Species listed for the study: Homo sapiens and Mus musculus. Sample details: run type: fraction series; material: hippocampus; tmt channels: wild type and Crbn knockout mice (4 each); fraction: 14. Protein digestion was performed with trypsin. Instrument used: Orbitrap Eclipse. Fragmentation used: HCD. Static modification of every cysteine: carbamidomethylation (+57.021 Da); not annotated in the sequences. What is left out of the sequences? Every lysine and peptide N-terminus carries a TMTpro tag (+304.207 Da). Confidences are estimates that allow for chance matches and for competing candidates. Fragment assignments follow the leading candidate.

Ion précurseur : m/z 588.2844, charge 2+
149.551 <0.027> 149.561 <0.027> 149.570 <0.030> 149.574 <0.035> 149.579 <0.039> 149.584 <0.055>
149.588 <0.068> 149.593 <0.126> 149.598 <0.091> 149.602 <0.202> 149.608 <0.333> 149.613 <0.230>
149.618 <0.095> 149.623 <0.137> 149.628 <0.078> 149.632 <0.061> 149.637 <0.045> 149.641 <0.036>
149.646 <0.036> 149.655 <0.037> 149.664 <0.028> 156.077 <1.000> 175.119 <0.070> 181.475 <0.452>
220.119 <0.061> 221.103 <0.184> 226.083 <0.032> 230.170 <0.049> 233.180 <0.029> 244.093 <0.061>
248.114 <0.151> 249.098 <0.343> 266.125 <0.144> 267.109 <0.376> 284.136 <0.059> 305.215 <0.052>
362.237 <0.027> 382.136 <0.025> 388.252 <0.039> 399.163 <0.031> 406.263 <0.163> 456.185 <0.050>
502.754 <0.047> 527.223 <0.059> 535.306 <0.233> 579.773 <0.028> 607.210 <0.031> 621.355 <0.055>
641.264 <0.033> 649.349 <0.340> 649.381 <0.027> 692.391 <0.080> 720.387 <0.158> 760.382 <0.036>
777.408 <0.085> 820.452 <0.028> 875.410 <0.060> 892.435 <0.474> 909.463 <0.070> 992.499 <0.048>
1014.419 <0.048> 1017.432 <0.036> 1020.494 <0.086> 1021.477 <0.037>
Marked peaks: {"156.077": "y1", "892.435": "b6", "267.109": "y2-NH3", "649.349": "b3", "535.306": "b2", "406.263": "b1", "720.387": "b4", "266.125": "y2-H2O", "1020.494": "b7", "777.408": "b5", "692.391": "a4", "244.093": "internal EN", "875.410": "b6-NH3", "284.136": "y2", "527.223": "y5", "621.355": "a3", "305.215": "intact tag", "456.185": "y4", "992.499": "a7", "760.382": "b5-NH3", "641.264": "y6", "226.083": "internal EN-H2O", "399.163": "y3", "579.773": "precursor-NH3 2+", "382.136": "y3-NH3"}
Putative IDs:
- TENAGDQH (confidence 99%)
Modifications: only the fixed ones
Chemical formula: C41[13C]7H75N13[15N]2O19
Share of listed intensity explained: 52%
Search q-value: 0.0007
Precursor neutral mass: 1174.554 Da
Order not shown by the fragments: none